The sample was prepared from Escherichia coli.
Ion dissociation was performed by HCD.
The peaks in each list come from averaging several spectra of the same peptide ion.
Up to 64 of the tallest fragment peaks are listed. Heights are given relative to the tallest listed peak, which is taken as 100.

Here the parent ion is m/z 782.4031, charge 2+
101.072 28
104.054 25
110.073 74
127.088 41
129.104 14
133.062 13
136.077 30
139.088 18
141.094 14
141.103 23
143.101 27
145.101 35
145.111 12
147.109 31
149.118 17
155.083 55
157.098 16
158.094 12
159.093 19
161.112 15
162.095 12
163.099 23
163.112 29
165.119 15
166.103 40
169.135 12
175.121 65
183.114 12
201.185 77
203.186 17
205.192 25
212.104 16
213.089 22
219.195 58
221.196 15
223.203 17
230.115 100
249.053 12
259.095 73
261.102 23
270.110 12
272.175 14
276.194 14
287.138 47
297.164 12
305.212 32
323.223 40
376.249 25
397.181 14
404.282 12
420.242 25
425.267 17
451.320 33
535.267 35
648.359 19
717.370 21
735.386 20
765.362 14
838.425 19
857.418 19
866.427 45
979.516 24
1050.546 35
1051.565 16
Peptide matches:
- [+304.2054]-DDLSMIAVQGPN (0.99)
Molecular formula: C59[13C]7H110N17[15N]O23S | Theoretical neutral mass: 1562.7917 Da | Explained intensity: 32% | Cleavages seen: 10 of 11 | Protein match: Aminomethyltransferase (gcvT, P27248) | Residues the ladder does not order: V8-Q9
What each peak is: Imm-Q 101.072, Imm-M 104.054, y1 133.062, y2-H2O 212.104, y2-NH3 213.089, y2 230.115, y3-NH3 270.110, y3 287.138, cleaved tag 305.212, y4-H2O 397.181, b1 420.242, b2 535.267, b3 648.359, b4-H2O 717.370, b4 735.386, a5 838.425, b5 866.427, b6 979.516, b7 1050.546, b7 isotope 1051.565